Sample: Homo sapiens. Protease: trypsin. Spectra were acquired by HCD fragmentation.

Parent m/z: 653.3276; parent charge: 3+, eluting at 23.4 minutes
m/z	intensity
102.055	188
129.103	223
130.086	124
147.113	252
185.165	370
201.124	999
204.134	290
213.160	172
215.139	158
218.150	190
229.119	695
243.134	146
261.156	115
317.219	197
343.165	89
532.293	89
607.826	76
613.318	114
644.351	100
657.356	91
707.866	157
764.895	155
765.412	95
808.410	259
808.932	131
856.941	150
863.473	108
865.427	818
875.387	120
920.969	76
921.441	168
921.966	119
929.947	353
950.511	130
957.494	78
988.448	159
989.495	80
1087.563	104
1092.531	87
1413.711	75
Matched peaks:
a2: 201.124
y16++: 865.427
b2: 229.119
y17++: 929.947
y2: 204.134
y15++: 808.410
y1: 147.113
y1-H2O: 129.103
y3: 317.219
E immonium: 102.055
y17-NH3++: 921.441
y13++: 707.866
y14++: 764.895
y1-NH3: 130.086
y12++: 657.356
b3: 343.165
Best hit: VENSNTVRTPEENGNLGK (very strong, 99%)
Mods: none
Elemental formula: C79H132N26O32
Calculated mass: 1956.9501 Da
Precursor error: +5.5 ppm
Intensity explained: 62%
Cleavages seen: 9 of 17
From protein: Zinc finger MYM-type protein 3 (ZMYM3, Q14202)
Protein positions: 787-804
Organism: Homo sapiens